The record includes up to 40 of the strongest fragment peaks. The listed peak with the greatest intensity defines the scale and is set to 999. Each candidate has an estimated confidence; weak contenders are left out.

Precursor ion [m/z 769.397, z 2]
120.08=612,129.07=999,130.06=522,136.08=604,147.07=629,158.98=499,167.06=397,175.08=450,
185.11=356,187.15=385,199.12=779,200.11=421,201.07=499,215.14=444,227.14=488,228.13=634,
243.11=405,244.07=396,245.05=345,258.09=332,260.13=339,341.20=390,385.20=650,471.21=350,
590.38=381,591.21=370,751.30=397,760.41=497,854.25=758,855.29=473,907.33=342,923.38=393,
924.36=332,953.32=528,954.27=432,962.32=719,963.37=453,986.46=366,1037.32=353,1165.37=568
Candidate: DELH(cam)NIQEELIK [probable, 90%]
Modified residues: carbamidomethylation on H4
Monoisotopic mass: 1536.7784 Da
Bonds covered: 5 of 11
Neutral mass: 1536.779 Da
Peaks accounted for: y(1) at 147.07; y(2) at 260.13; y(8) at 986.46; b(7) at 907.33; b(9) at 1165.37; y(1)-H2O at 129.07; b(2)-H2O at 227.14; parent-H2O 2+ at 760.41

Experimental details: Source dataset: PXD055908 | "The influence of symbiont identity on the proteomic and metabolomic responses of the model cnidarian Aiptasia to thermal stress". Sample: Exaiptasia diaphana. Sample details: material: host tissue fraction (symbionts removed). Proteins were cut into peptides with trypsin. Instrument and fragmentation method: Orbitrap Fusion Lumos, HCD. The fragment scans are low resolution (about ±0.5 m/z).